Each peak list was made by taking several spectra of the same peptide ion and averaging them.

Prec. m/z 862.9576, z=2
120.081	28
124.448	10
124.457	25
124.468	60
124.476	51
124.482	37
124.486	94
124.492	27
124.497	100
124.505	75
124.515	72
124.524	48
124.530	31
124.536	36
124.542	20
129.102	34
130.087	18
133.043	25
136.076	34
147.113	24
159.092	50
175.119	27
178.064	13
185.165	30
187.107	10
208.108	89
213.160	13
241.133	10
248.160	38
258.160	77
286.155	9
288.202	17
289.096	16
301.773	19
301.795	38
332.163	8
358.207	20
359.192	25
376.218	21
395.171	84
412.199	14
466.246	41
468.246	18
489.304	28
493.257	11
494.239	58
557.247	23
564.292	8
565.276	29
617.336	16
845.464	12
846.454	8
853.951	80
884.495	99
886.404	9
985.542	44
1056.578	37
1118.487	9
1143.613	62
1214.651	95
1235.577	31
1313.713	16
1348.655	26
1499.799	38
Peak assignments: 159.092 [imm(W)]; 175.119 [y1]; 208.108 [b2-H2O]; 288.202 [y2]; 395.171 [b3-NH3]; 412.199 [b3]; 494.239 [b4-NH3]; 564.292 [b5-H2O]; 565.276 [b5-NH3]; 617.336 [y5]; 853.951 [p-H2O 2+]; 884.495 [y8]; 985.542 [y9]; 1056.578 [y10]; 1143.613 [y11]; 1214.651 [y12]; 1313.713 [y13]; 1499.799 [y14]
Suggested sequence: QPWVASATPAVSQNLR
Probability correct: 0.99
Alternatives: none
Mods: none | Elemental formula: C76H121N23O23 | Share of listed intensity explained: 38% | Bonds covered: 10 of 15 | Species: Escherichia coli | Residues the ladder does not order: Q1-P2, P9-V11, S12-N14

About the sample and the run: The sample originates from Escherichia coli. The experiment used HCD for fragmentation.